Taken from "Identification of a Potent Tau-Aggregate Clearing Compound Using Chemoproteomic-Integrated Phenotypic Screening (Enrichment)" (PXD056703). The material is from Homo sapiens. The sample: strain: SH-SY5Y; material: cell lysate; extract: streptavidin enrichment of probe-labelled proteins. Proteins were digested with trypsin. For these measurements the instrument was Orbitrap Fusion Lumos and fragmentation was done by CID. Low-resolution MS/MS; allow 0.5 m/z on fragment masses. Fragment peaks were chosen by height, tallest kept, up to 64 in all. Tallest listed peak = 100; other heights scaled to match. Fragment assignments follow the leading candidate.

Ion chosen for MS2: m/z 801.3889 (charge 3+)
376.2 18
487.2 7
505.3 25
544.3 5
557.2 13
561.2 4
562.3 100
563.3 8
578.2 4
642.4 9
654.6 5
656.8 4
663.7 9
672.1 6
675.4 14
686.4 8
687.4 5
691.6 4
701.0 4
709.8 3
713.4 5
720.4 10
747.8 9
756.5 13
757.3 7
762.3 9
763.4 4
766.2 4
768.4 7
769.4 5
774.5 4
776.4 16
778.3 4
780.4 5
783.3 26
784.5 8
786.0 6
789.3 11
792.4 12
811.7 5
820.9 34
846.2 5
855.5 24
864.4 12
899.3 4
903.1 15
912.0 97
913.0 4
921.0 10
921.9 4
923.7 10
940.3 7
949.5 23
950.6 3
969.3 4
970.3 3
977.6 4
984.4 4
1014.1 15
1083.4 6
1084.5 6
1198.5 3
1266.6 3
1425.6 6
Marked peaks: y1 (376.2), y2 (505.3), y3 (562.3), y4 (675.4), y5 (762.3), y8 (977.6), y13++ (709.8), y17++ (923.7), b6 (557.2), b10 (984.4), b11 (1083.4), b12 (1198.5), b14++ (656.8), b15 (1425.6), b15++ (713.4), b18++ (820.9), b19++ (864.4), b20++ (921.0), b21++ (949.5), b22++ (1014.1), y3-H2O (544.3), b16-H2O++ (747.8), b17-H2O++ (776.4), b19-H2O++ (855.5), b20-H2O++ (912.0), b21-H2O++ (940.3), y3 13C (563.3), y5 13C (763.4)
Top candidate: EGPGSEPDSQVDGGLSGASLGEK[TMT6plex] [very strong]
Intensity explained: 67%
Bond coverage: 11 of 22
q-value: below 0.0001
Species: Homo sapiens
Measured neutral mass: 2401.145 Da
Order not fixed by the main ion series: E1-E6, P7-Q10, S16-A18